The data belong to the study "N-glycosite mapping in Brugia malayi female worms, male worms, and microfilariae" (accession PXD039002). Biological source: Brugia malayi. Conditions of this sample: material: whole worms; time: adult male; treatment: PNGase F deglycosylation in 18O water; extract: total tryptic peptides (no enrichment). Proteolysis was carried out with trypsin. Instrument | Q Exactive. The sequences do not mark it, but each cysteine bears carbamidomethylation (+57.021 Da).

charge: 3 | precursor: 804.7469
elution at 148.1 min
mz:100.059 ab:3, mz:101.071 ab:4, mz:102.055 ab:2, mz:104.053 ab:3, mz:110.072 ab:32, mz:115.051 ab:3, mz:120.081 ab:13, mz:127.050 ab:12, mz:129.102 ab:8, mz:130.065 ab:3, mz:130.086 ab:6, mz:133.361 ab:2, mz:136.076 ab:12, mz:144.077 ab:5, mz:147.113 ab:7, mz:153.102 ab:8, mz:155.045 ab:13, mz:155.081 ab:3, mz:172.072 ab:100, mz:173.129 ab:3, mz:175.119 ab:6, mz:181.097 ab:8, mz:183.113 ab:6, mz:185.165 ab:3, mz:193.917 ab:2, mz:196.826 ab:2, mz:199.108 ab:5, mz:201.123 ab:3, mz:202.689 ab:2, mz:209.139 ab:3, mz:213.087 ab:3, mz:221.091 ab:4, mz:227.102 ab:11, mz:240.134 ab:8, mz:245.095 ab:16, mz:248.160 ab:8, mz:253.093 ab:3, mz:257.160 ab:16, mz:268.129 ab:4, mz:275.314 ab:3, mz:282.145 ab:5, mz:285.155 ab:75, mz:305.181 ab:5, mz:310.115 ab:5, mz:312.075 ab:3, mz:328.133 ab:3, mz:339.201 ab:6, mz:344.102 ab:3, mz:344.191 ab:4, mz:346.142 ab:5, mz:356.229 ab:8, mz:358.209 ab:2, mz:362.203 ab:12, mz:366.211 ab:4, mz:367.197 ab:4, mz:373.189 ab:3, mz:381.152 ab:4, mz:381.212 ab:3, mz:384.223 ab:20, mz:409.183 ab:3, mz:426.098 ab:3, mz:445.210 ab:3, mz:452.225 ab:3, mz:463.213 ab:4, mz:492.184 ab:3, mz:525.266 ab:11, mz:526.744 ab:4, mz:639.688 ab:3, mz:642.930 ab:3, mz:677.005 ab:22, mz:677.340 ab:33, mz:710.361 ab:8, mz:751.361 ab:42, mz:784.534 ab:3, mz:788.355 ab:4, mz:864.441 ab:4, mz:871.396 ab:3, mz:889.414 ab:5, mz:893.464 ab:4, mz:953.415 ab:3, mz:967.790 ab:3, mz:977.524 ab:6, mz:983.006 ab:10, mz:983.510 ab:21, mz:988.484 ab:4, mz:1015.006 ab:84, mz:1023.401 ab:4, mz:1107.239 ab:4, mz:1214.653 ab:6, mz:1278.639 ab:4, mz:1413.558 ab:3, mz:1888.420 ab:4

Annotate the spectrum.
101.071 = imm(Q); 102.055 = imm(E); 104.053 = imm(M); 110.072 = imm(H); 115.051 = int GG; 129.102 = y1-H2O; 130.086 = y1-NH3; 136.076 = imm(Y); 144.077 = a2; 147.113 = y1; 155.045 = b2-NH3; 172.072 = b2; 173.129 = int TV-CO; 183.113 = int TV-H2O; 199.108 = int PE-CO; 201.123 = int TV; 221.091 = int YG; 227.102 = int PE; 245.095 = int PM[+15.9949]; 248.160 = y2; 253.093 = int DH; 257.160 = a3; 268.129 = b3-NH3; 285.155 = b3; 305.181 = y3; 310.115 = int GDH; 328.133 = int PM[+15.9949]T-H2O; 344.191 = y4-H2O; 346.142 = int PM[+15.9949]T; 356.229 = a4; 362.203 = y4; 366.211 = b4-H2O; 367.197 = b4-NH3; 381.152 = int AGDH; 384.223 = b4; 409.183 = int GDHV; 445.210 = int VPM[+15.9949]T; 525.266 = y5; 751.361 = y7; 864.441 = y8; 977.524 = y9; 983.006 = y19-CH4SO 2+; 983.510 = y19-CH4SO 2+ M+1; 1015.006 = y19 2+

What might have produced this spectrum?
1. GNLVPM[+15.9949]TVQAGDHVLLPEYGGTK: firm

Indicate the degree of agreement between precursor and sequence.
Using the theoretical m/z of 804.7458, one obtains an error of +1.4 ppm.